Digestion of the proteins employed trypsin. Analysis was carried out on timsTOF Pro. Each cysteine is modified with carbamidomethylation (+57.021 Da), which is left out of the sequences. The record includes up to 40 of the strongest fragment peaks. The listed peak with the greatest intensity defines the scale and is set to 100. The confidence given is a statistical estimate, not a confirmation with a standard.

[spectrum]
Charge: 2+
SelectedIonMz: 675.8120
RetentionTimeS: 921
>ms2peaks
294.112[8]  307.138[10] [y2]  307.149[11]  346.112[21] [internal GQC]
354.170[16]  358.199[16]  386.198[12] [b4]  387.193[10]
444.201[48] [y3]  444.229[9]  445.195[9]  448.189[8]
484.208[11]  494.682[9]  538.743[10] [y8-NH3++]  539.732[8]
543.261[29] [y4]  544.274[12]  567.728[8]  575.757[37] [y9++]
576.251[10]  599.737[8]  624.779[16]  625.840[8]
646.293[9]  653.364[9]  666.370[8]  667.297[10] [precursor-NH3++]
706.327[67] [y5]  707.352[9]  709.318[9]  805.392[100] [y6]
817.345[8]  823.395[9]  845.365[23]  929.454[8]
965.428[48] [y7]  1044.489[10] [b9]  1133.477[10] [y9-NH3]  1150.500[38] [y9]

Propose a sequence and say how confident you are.
SLGQCVYVHCK
How sure: near certain

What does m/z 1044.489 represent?
The m/z 1044.489 peak is b9, meaning the first 9 residues (SLGQCVYVH), charge 1+.

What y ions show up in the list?
y2, y3, y4, y5, y6, y7 and y9.

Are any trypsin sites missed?
There are none.

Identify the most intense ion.
m/z 805.392: y6, the last 6 residues (VYVHCK), charge 1+.